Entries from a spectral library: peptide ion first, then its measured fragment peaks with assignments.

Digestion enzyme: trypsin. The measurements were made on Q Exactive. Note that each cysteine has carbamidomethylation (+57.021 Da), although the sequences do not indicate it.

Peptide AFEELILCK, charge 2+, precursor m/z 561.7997
101.071	2	?
103.055	2	?
120.081	100	imm. F
129.103	7	y1-H2O
130.087	4	y1-NH3
131.118	3	?
133.043	3	imm. C(cam)
136.076	3	?
143.119	1	?
147.113	8	y1
173.129	3	?
175.119	2	?
186.090	2	?
191.118	50	a2
199.181	4	int. LI-CO
201.125	2	?
203.104	7	?
215.140	4	int. EL-CO
219.114	13	b2
227.176	4	int. LI
231.099	2	int. EE-CO
241.082	4	int. EE-H2O
243.134	6	int. EL
246.128	2	int. LC-CO
249.124	6	int. FE-CO
257.096	1	?
258.146	2	?
259.094	12	int. EE
274.123	6	int. LC
275.174	1	?
277.119	6	int. FE
289.134	4	y2-H2O
290.117	2	y2-NH3
307.145	33	y2
326.173	2	?
330.144	2	b3-H2O
338.207	1	int. ELI-H2O
348.157	1	b3
354.168	4	int. EEL-H2O
356.220	3	int. ELI
372.179	12	int. EEL
403.233	2	?
406.164	2	int. FEE
420.229	20	y3
439.258	2	?
467.253	2	?
477.203	1	b4
485.263	4	int. EELI
533.315	7	y4
646.402	4	y5
717.359	1	?
775.440	5	y6
904.485	5	y7
Certainty: 99%

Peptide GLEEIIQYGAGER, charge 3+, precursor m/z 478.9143
101.070	26	imm. Q
102.056	16	imm. E
104.053	4	?
112.087	2	imm. R-NH3
115.087	3	?
116.071	4	?
119.049	9	?
120.081	12	?
129.066	10	int. GA
129.103	11	?
131.119	3	?
136.076	86	imm. Y
141.067	3	?
143.118	100	a2
147.113	3	?
158.092	13	y1-NH3
159.077	4	int. GE-CO
171.113	38	b2
175.119	39	y1
187.072	10	int. GE
193.098	2	int. YG-CO
197.129	2	?
199.180	6	int. II-CO
211.181	3	?
213.088	2	?
215.139	8	int. LE-CO
221.092	7	int. YG
227.176	3	int. II
231.098	12	int. EE-CO
241.083	14	int. EE-H2O
242.150	8	int. IQ
243.133	8	int. LE
246.124	4	?
247.108	11	?
258.107	2	int. AGE
259.093	50	int. EE
274.119	3	?
287.136	4	y2-NH3
300.156	18	b3
315.127	3	?
326.142	3	?
326.176	2	?
344.156	9	y3-NH3
354.169	8	int. LEE-H2O
361.183	22	y3
372.177	13	int. LEE
411.188	4	b4-H2O
415.195	3	y4-NH3
429.198	26	b4
432.223	20	y4
443.662	2	?
472.217	8	y5-NH3
489.242	92	y5
497.262	4	?
514.290	4	a5
524.271	2	b5-H2O
542.283	11	b5
652.306	78	y6
681.290	3	?
762.353	16	y7-H2O
763.339	31	y7-NH3
780.368	20	y7
781.361	7	?
893.441	19	y8
Certainty: 99%

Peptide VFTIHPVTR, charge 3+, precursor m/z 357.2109
101.071	2	?
103.055	2	?
110.072	73	imm. H
112.087	3	imm. R-NH3
115.087	2	?
116.071	2	?
120.081	59	imm. F
129.103	7	?
130.087	3	?
136.076	3	?
138.067	2	?
144.077	2	?
147.113	6	?
157.134	5	?
158.093	5	y1-NH3
166.061	5	?
169.134	8	int. PV-CO
175.119	22	y1
176.107	8	?
185.129	3	?
187.145	13	?
197.129	6	int. PV
199.181	10	?
203.104	2	?
212.102	7	?
219.150	11	a2
221.128	6	int. FT-CO
223.156	2	int. IH-CO
230.114	3	?
234.125	3	?
246.181	2	?
249.124	4	int. FT
251.151	5	int. IH
254.151	2	?
259.141	8	y2-NH3
260.198	4	?
271.177	2	?
276.168	6	y2
279.145	2	?
288.205	3	?
290.162	2	?
298.177	3	int. PVT
315.205	2	?
316.174	5	?
325.186	2	?
331.234	2	?
334.187	4	int. HPV
343.197	2	?
352.199	4	int. TIH
359.241	12	?
375.236	6	y3
431.263	2	?
454.277	3	y4-H2O
455.262	8	y4-NH3
461.220	5	?
469.232	5	?
471.285	2	?
472.288	100	y4
489.304	10	?
591.339	10	y5-H2O
592.324	3	y5-NH3
602.390	6	?
609.348	41	y5
722.431	6	y6
Certainty: 99%